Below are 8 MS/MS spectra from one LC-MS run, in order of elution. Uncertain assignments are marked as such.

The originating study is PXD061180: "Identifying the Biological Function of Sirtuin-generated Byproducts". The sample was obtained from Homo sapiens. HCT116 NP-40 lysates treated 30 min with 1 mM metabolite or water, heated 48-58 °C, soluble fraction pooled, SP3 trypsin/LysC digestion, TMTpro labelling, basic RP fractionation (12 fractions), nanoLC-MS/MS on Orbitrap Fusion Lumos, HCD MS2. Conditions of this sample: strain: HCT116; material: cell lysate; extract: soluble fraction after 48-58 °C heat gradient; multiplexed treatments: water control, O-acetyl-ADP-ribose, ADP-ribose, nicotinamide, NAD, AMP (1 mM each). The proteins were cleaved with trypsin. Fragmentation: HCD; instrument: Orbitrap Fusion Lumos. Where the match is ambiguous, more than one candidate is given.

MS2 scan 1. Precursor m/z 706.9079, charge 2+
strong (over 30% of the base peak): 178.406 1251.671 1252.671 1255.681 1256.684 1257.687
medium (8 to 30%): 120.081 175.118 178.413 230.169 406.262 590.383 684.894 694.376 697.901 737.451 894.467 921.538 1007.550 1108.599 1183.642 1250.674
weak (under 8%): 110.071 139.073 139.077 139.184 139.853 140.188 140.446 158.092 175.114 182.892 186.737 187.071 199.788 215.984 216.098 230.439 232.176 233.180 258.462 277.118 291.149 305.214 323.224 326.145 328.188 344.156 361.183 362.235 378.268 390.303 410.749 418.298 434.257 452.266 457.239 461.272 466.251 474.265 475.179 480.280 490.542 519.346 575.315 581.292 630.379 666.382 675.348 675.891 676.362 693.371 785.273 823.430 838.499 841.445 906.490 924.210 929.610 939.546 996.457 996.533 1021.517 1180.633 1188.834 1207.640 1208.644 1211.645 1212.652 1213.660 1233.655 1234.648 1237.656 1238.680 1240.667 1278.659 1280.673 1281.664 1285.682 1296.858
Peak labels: {"immonium F": 120.081, "y1-NH3+": 158.092, "y1+": 175.118, "intact tag": 305.214, "y3-NH3+": 344.156, "y3+": 361.183, "a1+": 378.268, "b1+": 406.262, "y4-NH3+": 457.239, "y4+": 474.265, "b2+": 519.346, "y5+": 575.315, "b3+": 590.383, "y6+": 676.362, "parent-H2O++": 697.901, "b4+": 737.451, "y7+": 823.430, "b5+": 838.499, "y8+": 894.467, "b6-H2O+": 921.538, "b6+": 939.546, "y9+": 1007.550}
Proposed peptides:
- [+304.2071]-TLAFTTLGER	99%
Mods: a TMTpro tag on the N-terminus | Chemical formula: C57[13C]7H106N14[15N]2O19 | Mass error: +1.2 ppm | Explained intensity: 20% | Backbone bonds with an ion: 8 of 9 | Termini: one end was not made by the enzyme

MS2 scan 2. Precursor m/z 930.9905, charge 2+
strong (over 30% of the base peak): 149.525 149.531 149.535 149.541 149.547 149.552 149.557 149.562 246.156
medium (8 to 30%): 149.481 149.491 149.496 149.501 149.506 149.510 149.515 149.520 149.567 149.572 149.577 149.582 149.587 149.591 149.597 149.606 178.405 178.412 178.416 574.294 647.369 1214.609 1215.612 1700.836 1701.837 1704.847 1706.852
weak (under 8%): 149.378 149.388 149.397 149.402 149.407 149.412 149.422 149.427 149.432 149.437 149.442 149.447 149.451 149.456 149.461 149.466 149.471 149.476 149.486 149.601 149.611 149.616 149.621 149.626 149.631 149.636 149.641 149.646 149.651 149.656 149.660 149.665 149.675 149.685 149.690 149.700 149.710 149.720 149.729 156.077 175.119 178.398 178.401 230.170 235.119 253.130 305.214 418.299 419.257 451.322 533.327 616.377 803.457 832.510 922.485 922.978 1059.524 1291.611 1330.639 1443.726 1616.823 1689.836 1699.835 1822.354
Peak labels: {"y1+": 175.119, "y2+": 246.156, "intact tag": 305.214, "b1+": 419.257, "y5+": 574.294, "b3+": 647.369, "b5+": 803.457, "parent-NH3++": 922.485, "y12+": 1214.609}
Proposed peptides:
- [+304.2071]-NLDGVANALDNVDAR	30%
- other	70%

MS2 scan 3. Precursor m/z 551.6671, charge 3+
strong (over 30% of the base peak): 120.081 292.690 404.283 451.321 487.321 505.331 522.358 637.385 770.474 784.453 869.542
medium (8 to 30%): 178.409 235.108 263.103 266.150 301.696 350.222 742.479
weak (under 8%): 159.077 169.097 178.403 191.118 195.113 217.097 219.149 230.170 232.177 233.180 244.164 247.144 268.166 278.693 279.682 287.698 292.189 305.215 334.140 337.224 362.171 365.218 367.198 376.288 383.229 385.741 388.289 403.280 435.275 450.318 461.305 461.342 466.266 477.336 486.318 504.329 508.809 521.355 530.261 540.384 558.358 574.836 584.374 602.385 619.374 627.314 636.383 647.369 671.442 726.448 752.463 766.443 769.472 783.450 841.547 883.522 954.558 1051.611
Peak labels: {"immonium F": 120.081, "int(PA)": 169.097, "int(PP)": 195.113, "int(VF-CO)": 219.149, "int(FD-CO)": 235.108, "int(VF)": 247.144, "int(FD)": 263.103, "int(PPA)": 266.150, "int(PAV)": 268.166, "intact tag": 305.215, "int(FDA)": 334.140, "int(VFD)": 362.171, "int(PPAV)": 365.218, "int(TPPA)": 367.198, "a1+": 376.288, "b1+": 404.283, "y1+": 451.321, "a2+": 477.336, "b2-H2O+": 487.321, "b2+": 505.331, "y2+": 522.358, "int(PAVFD)": 530.261, "y8++": 574.836, "b3-H2O+": 584.374, "b3+": 602.385, "y3-H2O+": 619.374, "int(PPAVFD)": 627.314, "y3+": 637.385, "a5+": 742.479, "b5-H2O+": 752.463, "y4-H2O+": 766.443, "b5+": 770.474, "y4+": 784.453, "a6+": 841.547, "b6+": 869.542, "y5+": 883.522, "y6+": 954.558, "y7+": 1051.611}
Proposed peptides:
- [+304.2071]-VTPPAVFDAK[+304.2071]	99%
Mods: a TMTpro tag on the N-terminus and a TMTpro tag on K10 | Chemical formula: C65[13C]14H127N13[15N]4O20 | Mass error: +0.0 ppm | Explained intensity: 80% | Backbone bonds with an ion: 9 of 9 | Termini: one end was not made by the enzyme

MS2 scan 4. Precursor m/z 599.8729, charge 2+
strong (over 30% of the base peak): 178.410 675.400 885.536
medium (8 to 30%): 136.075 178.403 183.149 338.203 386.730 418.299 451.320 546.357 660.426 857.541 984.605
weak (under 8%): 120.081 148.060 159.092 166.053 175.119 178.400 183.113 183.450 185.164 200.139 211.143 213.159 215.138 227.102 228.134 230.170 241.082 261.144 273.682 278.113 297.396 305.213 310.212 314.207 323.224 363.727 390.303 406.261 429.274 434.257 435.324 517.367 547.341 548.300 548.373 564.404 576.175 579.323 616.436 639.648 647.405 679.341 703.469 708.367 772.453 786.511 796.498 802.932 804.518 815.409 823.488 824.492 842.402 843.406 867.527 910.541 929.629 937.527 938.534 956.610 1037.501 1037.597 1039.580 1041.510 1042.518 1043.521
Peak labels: {"int(PL-CO)": 183.149, "int(LV-CO)": 185.164, "int(PL)": 211.143, "int(LV)": 213.159, "y2+": 215.138, "int(EP)": 227.102, "intact tag": 305.213, "int(PLV)": 310.212, "y3+": 314.207, "a1+": 390.303, "b1+": 418.299, "b2+": 546.357, "a3+": 647.405, "b3+": 675.400, "b4+": 772.453, "a5+": 857.541, "b5-H2O+": 867.527, "b5+": 885.536, "a6+": 956.610, "b6+": 984.605}
Proposed peptides:
- [+304.2071]-LQEPLVPV	99%
Mods: a TMTpro tag on the N-terminus | Chemical formula: C50[13C]7H96N10[15N]2O15 | Mass error: +1.6 ppm | Explained intensity: 50% | Backbone bonds with an ion: 6 of 7 | Termini: one end was not made by the enzyme

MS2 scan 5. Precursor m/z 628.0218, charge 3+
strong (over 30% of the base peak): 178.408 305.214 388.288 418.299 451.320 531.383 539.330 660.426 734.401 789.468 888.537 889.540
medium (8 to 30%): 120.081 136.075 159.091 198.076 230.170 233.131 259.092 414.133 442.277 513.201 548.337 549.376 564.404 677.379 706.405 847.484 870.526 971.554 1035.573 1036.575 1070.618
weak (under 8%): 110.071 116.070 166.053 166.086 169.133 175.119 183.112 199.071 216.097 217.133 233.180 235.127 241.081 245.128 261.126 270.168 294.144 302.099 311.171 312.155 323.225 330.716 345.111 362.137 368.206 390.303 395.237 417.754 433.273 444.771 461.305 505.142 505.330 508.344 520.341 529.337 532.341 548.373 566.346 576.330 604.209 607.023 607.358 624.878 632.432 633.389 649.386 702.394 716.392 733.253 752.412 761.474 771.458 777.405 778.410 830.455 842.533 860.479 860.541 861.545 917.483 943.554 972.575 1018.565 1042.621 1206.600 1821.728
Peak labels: none made
Proposed peptides: not identified

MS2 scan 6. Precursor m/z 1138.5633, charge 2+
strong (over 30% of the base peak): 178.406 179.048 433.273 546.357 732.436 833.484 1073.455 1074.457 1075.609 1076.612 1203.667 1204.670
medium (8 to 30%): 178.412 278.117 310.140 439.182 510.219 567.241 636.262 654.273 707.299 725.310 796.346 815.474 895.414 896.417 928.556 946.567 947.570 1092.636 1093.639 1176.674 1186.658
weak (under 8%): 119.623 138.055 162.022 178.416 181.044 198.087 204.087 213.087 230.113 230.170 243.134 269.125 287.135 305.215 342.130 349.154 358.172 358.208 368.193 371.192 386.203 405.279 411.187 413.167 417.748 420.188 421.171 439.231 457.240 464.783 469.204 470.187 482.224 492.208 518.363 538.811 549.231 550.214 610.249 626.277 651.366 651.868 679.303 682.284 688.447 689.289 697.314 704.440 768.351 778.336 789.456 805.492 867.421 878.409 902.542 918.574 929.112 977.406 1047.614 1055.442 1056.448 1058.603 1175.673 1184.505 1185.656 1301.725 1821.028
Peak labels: {"y1+": 179.048, "int(SAA)": 230.113, "y2+": 278.117, "int(AGSA)": 287.135, "intact tag": 305.215, "int(PPD)": 310.140, "int(PDE)": 342.130, "y3+": 349.154, "int(LEQ)": 371.192, "a1+": 405.279, "int(PDEA)": 413.167, "y4+": 420.188, "b1+": 433.273, "int(PPDE)": 439.182, "int(PDEAG)": 470.187, "int(PPDEA)": 510.219, "a2+": 518.363, "b2+": 546.357, "int(PPDEAG)": 567.241, "a3+": 704.440, "b3+": 732.436, "a4+": 805.492, "b4-H2O+": 815.474, "b4+": 833.484, "a5+": 918.574, "b5-H2O+": 928.556, "b5+": 946.567, "b5+ isotope": 947.570, "a6+": 1047.614, "y11-H2O+": 1055.442, "y11+": 1073.455, "b6+": 1075.609, "b6+ isotope": 1076.612, "a7+": 1175.673, "b7-H2O+": 1185.656, "b7+": 1203.667, "b7+ isotope": 1204.670}
Proposed peptides:
- [+304.2071]-QIWTLEQPPDEAGSAAVC[+57.0215]	99%
Mods: a TMTpro tag on the N-terminus and carbamidomethylation on C18 | Chemical formula: C93[13C]7H155N23[15N]2O33S | Mass error: +0.2 ppm | Explained intensity: 61% | Backbone bonds with an ion: 11 of 17 | Termini: one end was not made by the enzyme

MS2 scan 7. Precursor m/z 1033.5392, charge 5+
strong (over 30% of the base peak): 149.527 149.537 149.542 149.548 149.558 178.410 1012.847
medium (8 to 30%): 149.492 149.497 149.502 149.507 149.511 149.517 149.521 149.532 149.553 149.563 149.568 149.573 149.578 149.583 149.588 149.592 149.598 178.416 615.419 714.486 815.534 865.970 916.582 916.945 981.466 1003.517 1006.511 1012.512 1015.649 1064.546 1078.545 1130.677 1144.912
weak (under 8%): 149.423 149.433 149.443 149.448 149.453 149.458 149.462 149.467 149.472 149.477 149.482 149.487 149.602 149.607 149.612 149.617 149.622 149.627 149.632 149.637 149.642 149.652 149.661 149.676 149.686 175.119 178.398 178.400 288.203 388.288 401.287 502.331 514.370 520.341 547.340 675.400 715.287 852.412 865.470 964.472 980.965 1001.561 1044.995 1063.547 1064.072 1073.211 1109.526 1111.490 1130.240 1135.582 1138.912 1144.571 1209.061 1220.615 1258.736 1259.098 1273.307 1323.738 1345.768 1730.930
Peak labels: {"y1+": 175.119, "y2+": 288.203, "y3+": 401.287, "y4+": 514.370, "b2+": 547.340, "y5+": 615.419, "b3+": 675.400, "y6+": 714.486, "y7+": 815.534, "b11++": 852.412, "y16++": 865.470, "y16++ isotope": 865.970, "y8+": 916.582, "b5+": 964.472, "b13++": 980.965, "b13++ isotope": 981.466, "b20+++": 1012.512, "b20+++ isotope": 1012.847, "y9+": 1015.649, "b14++": 1044.995, "b6+": 1063.547, "b6+ isotope": 1064.546, "b22+++": 1078.545, "y10+": 1130.677, "b24+++": 1144.571, "b24+++ isotope": 1144.912, "b17++": 1209.061, "y11+": 1258.736, "y12+": 1345.768}
Proposed peptides:
- [+304.2071]-LEQC[+57.0215]EVPEREEQEQQAEVSK[+304.2071]PTPTPEGTSQDVTTVTLLLR selected as M+3	98%
Mods: a TMTpro tag on the N-terminus, carbamidomethylation on C4 and a TMTpro tag on K20 | Chemical formula: C207[13C]14H365N55[15N]4O79S | Explained intensity: 25% | Backbone bonds with an ion: 23 of 39

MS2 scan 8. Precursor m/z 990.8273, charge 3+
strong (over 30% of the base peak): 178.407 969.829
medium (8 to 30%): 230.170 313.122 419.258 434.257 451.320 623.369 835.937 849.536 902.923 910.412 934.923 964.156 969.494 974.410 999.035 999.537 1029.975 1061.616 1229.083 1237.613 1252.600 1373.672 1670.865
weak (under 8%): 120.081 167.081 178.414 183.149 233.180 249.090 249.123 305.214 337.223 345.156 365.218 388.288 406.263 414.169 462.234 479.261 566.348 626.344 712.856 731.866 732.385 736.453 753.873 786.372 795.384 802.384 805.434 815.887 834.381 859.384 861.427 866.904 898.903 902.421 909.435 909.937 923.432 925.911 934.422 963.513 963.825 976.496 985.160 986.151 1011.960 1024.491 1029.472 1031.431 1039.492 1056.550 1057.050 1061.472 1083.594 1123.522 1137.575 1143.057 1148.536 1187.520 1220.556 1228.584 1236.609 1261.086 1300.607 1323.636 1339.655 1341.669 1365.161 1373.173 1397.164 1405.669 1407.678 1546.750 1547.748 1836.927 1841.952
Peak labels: {"immonium F": 120.081, "intact tag": 305.214, "a1+": 406.263, "b1+": 434.257, "y1+": 451.320, "y2+": 566.348, "y3+": 623.369, "y4+": 736.453, "b4-CH4SO+": 795.384, "y12++": 835.937, "y5+": 849.536, "b4+": 859.384, "b5-CH4SO+": 910.412, "parent-CH4SO+++": 969.494, "b5+": 974.410, "parent-NH3+++": 985.160, "y16++": 999.035, "y16++ isotope": 999.537, "b6+": 1031.431, "y17++": 1056.550, "y17++ isotope": 1057.050, "y7+": 1083.594, "b8-CH4SO+": 1123.522, "b8+": 1187.520, "b9-CH4SO+": 1236.609, "b9+": 1300.607, "y12+": 1670.865}
Proposed peptides:
- [+304.2071]-EM[+15.9949]YDDGVGLPFQSQPDLIGDK[+304.2071] and a sodium ion in place of a proton (+21.982 Da), position not fixed by the fragments	90%